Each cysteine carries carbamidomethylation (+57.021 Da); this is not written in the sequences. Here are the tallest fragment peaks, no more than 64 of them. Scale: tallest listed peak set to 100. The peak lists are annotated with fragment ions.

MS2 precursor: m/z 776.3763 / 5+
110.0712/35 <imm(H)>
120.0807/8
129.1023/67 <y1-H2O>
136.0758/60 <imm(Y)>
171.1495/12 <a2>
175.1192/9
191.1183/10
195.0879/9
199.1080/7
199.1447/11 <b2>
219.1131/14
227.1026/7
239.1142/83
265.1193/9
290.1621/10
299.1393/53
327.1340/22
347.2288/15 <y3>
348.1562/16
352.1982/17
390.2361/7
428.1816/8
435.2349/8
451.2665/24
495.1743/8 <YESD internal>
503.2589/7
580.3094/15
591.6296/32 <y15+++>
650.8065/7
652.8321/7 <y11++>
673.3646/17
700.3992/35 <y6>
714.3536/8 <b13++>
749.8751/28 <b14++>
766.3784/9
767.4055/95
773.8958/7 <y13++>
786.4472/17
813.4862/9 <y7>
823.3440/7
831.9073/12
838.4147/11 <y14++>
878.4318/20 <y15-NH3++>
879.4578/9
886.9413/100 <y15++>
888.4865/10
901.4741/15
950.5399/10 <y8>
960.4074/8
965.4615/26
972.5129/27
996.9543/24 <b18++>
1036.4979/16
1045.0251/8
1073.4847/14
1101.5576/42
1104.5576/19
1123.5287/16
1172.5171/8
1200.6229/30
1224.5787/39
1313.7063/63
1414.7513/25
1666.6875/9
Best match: VVKPESNDKETEAAYESDIPEELCGHHLPQQSLK
Est. probability: 0.90
Chemical formula: C166H261N45O60S
Mass error: -0.6 ppm
Intensity explained: 36%
Cleavages seen: 12 of 33
From protein: DIS3-like exonuclease 2 (DIS3L2, Q8IYB7)
Organism: Homo sapiens
Residues the ladder does not order: K3-A13, Y15-D18, E22-L23, C24-H26, P29-Q31, S32-K34

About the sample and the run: The sample was obtained from Homo sapiens. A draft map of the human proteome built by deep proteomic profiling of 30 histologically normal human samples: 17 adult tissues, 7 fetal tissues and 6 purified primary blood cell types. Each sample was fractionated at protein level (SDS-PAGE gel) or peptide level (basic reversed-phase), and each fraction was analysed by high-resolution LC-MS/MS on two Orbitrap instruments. Sample details: clinical group: histologically normal; time: adult; material: frontal cortex; extract: basic reversed-phase peptide fractionation; method: basic reversed-phase fractionation, LTQ Orbitrap Elite; fraction: 01. The digesting enzyme was trypsin. Ion dissociation was performed by HCD.